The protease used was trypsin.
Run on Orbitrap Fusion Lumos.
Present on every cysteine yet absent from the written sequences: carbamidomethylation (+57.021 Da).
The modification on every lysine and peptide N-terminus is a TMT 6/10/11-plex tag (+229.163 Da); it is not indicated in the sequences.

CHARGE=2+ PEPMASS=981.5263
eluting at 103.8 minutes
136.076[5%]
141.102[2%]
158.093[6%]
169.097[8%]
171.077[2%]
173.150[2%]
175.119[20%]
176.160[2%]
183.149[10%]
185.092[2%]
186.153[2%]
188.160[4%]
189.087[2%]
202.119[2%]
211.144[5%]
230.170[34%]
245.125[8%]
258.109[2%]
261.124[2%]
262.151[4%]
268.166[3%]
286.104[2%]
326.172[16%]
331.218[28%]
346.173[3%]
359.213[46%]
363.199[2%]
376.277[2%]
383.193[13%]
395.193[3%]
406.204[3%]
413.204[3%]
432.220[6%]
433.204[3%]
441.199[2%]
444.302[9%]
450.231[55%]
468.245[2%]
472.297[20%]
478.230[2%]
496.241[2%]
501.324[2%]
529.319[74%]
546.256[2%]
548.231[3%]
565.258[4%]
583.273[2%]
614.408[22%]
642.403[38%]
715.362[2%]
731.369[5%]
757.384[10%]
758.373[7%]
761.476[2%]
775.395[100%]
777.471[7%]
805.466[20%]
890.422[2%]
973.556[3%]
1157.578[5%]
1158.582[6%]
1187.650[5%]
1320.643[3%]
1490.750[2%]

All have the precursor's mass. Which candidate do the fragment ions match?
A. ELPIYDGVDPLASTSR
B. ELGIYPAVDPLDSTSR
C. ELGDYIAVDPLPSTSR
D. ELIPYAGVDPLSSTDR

Candidate B. Matches (b and y ions) = 7 for A, 17 for B, 8 for C and 10 for D.

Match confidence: 99%
Peak labels:
y1 +R: 175.119
y2 +S: 262.151
y3 +T: 363.199
y4 +S: 450.231
y5 +D: 565.258
y7 +PL: 775.395
y8 +D: 890.422
y11 +PAV: 1157.578
y12 +Y: 1320.643
y14 +GI: 1490.750
b1 +E: 359.213
b2 +L: 472.297
b3 +G: 529.319
b4 +I: 642.403
b5 +Y: 805.466
b7 +PA: 973.556
b9 +VD: 1187.650
y1-NH3: 158.093
y2-NH3: 245.125
y3-NH3: 346.173
y4-H2O: 432.220
y4-NH3: 433.204
y5-NH3: 548.231
y7-H2O: 757.384
y7-NH3: 758.373
a1: 331.218
a2: 444.302
a3: 501.324
a4: 614.408
a5: 777.471
internal PA-CO: 141.102
internal PA: 169.097
internal ST-H2O: 171.077
internal PL-CO: 183.149
internal ST: 189.087
internal PL: 211.144
internal YP: 261.124
internal PAV: 268.166
internal DPL: 326.172
internal PAVD: 383.193
internal PLDS: 413.204
internal DPLD: 441.199
imm Y: 136.076
tag ion: 230.170
y11 M+1: 1158.582